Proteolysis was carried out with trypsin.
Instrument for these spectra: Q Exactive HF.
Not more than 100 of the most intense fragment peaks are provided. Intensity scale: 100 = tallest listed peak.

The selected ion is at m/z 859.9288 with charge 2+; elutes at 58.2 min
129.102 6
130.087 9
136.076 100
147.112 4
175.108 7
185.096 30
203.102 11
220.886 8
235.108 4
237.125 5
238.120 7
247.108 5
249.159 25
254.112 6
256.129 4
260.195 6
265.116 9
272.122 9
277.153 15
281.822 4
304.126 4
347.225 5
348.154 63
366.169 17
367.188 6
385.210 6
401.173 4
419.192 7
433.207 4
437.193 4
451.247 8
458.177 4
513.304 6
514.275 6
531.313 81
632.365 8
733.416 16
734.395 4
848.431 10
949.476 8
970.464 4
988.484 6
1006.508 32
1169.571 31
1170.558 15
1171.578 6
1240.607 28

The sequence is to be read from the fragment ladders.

With m/z 859.9288 and charge 2+, the precursor has a neutral mass of 1717.843 Da.

Series: y; read from: C-terminus; start: water plus a proton (19.018):
y1 147.112: +128.094 = K
y2 260.195: +113.083 = L/I
y3 347.225: +87.030 = S
y5 531.313: +184.088 = a gap that fits P + S (order open)
y6 632.365: +101.052 = T
y7 733.416: +101.051 = T
y8 848.431: +115.015 = D
y9 949.476: +101.045 = T
y10 1006.508: +57.032 = G
y11 1169.571: +163.063 = Y
y12 1240.607: +71.036 = A
Last y -> MH+ (whole peptide): 478.24 = an unassigned stretch

b series, read from the N-terminus, starting from a proton (1.007):
b2 203.102: +202.095 = a gap that fits A + M, or T + T (order open)
b3 366.169: +163.067 = Y

From b 366.169, y 1240.607 and the neutral mass: 113.08 = L/I

Combined: <gap 202.095>YLAYGTDTT<gap 184.088>SLK. These steps give only the mass of each gap. L = Leu or Ile.

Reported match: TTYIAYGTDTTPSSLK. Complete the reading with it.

The gap of 202.095 is TT, calculated 202.095.
The gap of 184.088 is PS, calculated 184.085.
Its calculated mass is 1717.841 Da, and the precursor gives 1717.843.

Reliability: almost certain
Fragment ions:
y_1 +K 147.112
y_2 +L 260.195
y_3 +S 347.225
y_5 +PS 531.313
y_6 +T 632.365
y_7 +T 733.416
y_8 +D 848.431
y_9 +T 949.476
y_10 +G 1006.508
y_11 +Y 1169.571
y_12 +A 1240.607
b_2 +TT 203.102
b_3 +Y 366.169
y_1-H2O 129.102
y_1-NH3 130.087
y_5-H2O 513.304
y_10-H2O 988.484
b_3-H2O 348.154
a_2 175.108
AY internal 235.108
TY-CO internal 237.125
TY-H2O internal 247.108
YI-CO internal 249.159
PSS-H2O internal 254.112
TY internal 265.116
PSS internal 272.122
YI internal 277.153
PSSL internal 385.210
Y immonium 136.076